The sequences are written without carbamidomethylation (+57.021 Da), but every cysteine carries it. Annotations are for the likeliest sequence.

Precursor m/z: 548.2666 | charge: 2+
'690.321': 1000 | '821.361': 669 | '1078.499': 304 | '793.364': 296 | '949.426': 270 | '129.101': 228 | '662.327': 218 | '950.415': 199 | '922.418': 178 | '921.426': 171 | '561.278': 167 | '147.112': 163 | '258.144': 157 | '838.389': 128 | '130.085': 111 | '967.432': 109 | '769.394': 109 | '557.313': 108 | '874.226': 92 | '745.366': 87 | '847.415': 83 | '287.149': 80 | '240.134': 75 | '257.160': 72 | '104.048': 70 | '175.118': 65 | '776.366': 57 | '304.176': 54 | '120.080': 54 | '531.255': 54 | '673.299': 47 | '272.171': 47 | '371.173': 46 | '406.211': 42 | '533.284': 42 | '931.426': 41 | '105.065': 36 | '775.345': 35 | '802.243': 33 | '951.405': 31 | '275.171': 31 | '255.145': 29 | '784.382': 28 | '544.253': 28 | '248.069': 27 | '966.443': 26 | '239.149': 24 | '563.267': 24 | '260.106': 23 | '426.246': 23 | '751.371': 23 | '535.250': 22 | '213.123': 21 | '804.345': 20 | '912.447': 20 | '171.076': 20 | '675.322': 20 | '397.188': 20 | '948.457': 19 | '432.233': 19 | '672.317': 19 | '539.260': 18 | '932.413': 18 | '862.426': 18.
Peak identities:
ion	m/z
y1	147.112
y2	275.171
y3	406.211
y4	535.250
y7	948.457
b2	304.176
b3	432.233
b4	561.278
b5	690.321
b6	821.361
b7	949.426
y1-H2O	129.101
y1-NH3	130.085
y2-H2O	257.160
y2-NH3	258.144
b2-NH3	287.149
b4-NH3	544.253
b5-H2O	672.317
b5-NH3	673.299
a4	533.284
a5	662.327
a6	793.364
a7	921.426
parent-H2O²⁺	539.260
int. MQ	260.106
imm(F)	120.080
Candidate: FRQEEMQK (99%)
PTMs: none
Elemental formula: C46H74N14O15S
Cleavages seen: 7 of 7
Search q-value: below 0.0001
Neutral mass: 1094.519 Da
Order taken from the database: none

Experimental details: Sample details: organism: Cuerna striata; material: spermatostyles (pooled from several males); extract: SDS-PAGE gel slice, in-gel tryptic digest; fraction: gel slice 2. Peptides were produced with trypsin as the protease. These spectra were measured on Orbitrap Fusion Lumos.